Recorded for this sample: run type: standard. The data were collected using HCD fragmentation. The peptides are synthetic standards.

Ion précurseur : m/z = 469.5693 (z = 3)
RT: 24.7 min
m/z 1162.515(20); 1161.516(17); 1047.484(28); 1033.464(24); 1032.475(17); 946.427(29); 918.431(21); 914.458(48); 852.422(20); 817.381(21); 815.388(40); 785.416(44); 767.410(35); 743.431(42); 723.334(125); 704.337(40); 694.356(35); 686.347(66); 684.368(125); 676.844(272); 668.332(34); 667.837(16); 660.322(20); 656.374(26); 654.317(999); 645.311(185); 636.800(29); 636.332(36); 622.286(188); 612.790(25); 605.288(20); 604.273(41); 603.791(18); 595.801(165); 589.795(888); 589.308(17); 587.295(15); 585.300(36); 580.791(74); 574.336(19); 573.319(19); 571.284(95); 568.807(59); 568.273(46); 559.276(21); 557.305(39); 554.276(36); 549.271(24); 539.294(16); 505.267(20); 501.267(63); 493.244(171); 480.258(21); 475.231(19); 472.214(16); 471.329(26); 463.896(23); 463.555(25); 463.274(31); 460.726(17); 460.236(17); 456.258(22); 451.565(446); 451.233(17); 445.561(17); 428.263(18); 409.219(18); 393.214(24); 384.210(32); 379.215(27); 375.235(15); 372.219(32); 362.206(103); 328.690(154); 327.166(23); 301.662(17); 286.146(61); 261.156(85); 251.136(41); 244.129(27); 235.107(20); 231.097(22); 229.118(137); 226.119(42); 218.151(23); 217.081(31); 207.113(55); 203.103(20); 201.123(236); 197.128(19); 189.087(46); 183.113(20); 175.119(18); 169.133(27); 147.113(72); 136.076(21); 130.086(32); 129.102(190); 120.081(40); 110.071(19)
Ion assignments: 147.113 is y1 +K; 261.156 is y2 +N; 362.206 is y3 +T; 493.244 is y4 +M; 622.286 is y5 +E; 723.334 is y6 +T; 554.276 is y9 2+ +RDI; 589.795 is y10 2+ +A; 654.317 is y11 2+ +E; 229.118 is b2 +VE; 456.258 is b4 +AR; 571.284 is b5 +D; 286.146 is b5 2+; 684.368 is b6 +I; 785.416 is b7 +T; 393.214 is b7 2+; 914.458 is b8 +E; 129.102 is y1-H2O; 130.086 is y1-NH3; 244.129 is y2-NH3; 475.231 is y4-H2O; 604.273 is y5-H2O; 580.791 is y10-H2O 2+; 645.311 is y11-H2O 2+; 767.410 is b7-H2O; 384.210 is b7-H2O 2+; 201.123 is a2; 428.263 is a4; 656.374 is a6; 463.896 is prec-NH3 3+; 203.103 is int. TE-CO; 231.097 is int. TE; 472.214 is int. EARD
Likeliest peptide: VEARDITEMTNK
ID confidence: 0.99
Modifications: none | Calculated mass: 1405.6871 Da | Matched intensity: 60% | Precursor neutral mass: 1405.686 Da | Order not shown by the fragments: none